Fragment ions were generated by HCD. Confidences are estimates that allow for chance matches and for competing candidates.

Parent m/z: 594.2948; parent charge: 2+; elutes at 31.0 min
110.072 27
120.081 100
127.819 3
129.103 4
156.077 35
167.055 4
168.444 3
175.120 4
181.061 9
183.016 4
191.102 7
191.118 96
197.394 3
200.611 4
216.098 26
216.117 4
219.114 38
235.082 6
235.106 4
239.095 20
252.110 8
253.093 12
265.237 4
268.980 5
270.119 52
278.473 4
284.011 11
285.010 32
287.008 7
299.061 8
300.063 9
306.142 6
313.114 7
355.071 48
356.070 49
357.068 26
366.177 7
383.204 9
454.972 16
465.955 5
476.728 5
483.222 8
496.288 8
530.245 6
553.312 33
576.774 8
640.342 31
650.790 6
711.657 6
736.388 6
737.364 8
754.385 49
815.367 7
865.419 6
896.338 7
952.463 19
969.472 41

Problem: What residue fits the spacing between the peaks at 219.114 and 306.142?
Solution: A gap of 87.028 fits serine (S), residue mass 87.032.

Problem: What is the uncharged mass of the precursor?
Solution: Neutral mass = 2 × (m/z − 1.00728) = 1186.575 Da.

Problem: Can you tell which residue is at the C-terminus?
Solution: Histidine, i.e. H.

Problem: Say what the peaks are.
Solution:
* 110.072 = imm. H
* 120.081 = imm. F
* 156.077 = y1
* 191.118 = a2
* 216.098 = int(SQ)
* 219.114 = b2
* 235.106 = int(FS)
* 252.110 = y2-H2O
* 253.093 = y2-NH3
* 270.119 = y2
* 306.142 = b3
* 366.177 = y3-NH3
* 383.204 = y3
* 476.728 = y9-NH3²⁺
* 496.288 = y4
* 553.312 = y5
* 640.342 = y6
* 737.364 = y7-NH3
* 754.385 = y7
* 865.419 = y8-NH3
* 969.472 = y9

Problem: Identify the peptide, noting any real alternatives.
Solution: AFSQNSGLINH
Estimated probability: 0.99